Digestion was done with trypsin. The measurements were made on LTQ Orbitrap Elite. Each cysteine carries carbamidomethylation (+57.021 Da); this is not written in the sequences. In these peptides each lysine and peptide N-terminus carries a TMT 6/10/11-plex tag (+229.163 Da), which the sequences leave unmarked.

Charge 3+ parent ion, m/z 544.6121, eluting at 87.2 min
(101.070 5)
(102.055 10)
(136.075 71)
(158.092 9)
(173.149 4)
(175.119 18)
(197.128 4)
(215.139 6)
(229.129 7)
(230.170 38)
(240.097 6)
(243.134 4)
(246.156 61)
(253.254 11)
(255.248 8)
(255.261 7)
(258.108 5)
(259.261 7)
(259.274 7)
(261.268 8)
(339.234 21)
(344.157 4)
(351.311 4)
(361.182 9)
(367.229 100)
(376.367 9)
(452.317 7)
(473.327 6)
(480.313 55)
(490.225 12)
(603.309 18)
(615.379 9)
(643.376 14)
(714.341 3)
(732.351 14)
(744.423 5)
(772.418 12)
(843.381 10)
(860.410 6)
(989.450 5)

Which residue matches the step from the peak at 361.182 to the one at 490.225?
The gap equals 129.043 and corresponds to glutamate (E), which has a residue mass of 129.043.

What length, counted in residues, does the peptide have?
11 residues in total.

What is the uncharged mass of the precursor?
Result 1630.814 Da; calc: (m/z − 1.00728) × 3.

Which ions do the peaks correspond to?
101.070 -> Q immonium, 102.055 -> E immonium, 136.075 -> Y immonium, 158.092 -> y1-NH3, 175.119 -> y1, 215.139 -> internal EL-CO, 229.129 -> y2-NH3, 230.170 -> tag ion, 240.097 -> internal EQ-H2O, 243.134 -> internal EL, 246.156 -> y2, 258.108 -> internal EQ, 339.234 -> a1, 344.157 -> y3-NH3, 361.182 -> y3, 367.229 -> b1, 452.317 -> a2, 480.313 -> b2, 490.225 -> y4, 603.309 -> y5, 615.379 -> a3, 643.376 -> b3, 714.341 -> y6-H2O, 732.351 -> y6, 744.423 -> a4, 772.418 -> b4, 843.381 -> y7-NH3, 860.410 -> y7, 989.450 -> y8

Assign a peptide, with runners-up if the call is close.
HLYEQELEDAR
Confidence: confident, 99%